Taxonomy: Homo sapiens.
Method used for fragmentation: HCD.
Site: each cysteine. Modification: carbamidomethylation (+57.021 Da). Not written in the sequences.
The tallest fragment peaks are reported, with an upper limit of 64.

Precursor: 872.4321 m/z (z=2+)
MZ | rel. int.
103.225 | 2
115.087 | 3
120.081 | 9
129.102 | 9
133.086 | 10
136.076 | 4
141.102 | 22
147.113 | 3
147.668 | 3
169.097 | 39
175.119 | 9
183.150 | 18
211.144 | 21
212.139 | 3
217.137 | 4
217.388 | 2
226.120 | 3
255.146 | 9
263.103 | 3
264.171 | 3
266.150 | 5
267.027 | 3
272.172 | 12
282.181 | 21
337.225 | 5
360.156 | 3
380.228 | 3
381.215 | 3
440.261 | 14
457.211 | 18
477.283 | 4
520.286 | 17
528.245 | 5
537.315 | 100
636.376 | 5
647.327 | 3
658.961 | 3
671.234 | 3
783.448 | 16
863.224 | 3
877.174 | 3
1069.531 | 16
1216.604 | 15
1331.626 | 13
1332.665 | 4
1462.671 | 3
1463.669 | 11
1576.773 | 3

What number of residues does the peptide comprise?
16 residues long.

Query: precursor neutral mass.
1742.850 Da, from (m/z − 1.00728) × 2.

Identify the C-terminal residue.
Arginine, written R.

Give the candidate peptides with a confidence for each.
APLMDFGNDFVPPAPR (confidence 99%)

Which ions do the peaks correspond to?
175.119 [y1+], 272.172 [y2+], 440.261 [y4+], 537.315 [y5+], 636.376 [y6+], 783.448 [y7+], 1069.531 [y10+], 1216.604 [y11+], 1331.626 [y12+], 1462.671 [y13+], 169.097 [b2+], 282.181 [b3+], 528.245 [b5+], 255.146 [y2-NH3+], 520.286 [y5-NH3+], 264.171 [b3-H2O+], 141.102 [a2+], 183.150 [internal-PL-CO], 211.144 [internal-PL], 263.103 [internal-DF], 266.150 [internal-PPA], 360.156 [internal-LMD], 457.211 [internal-PLMD], 120.081 [immonium F]

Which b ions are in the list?
b2, b3 and b5.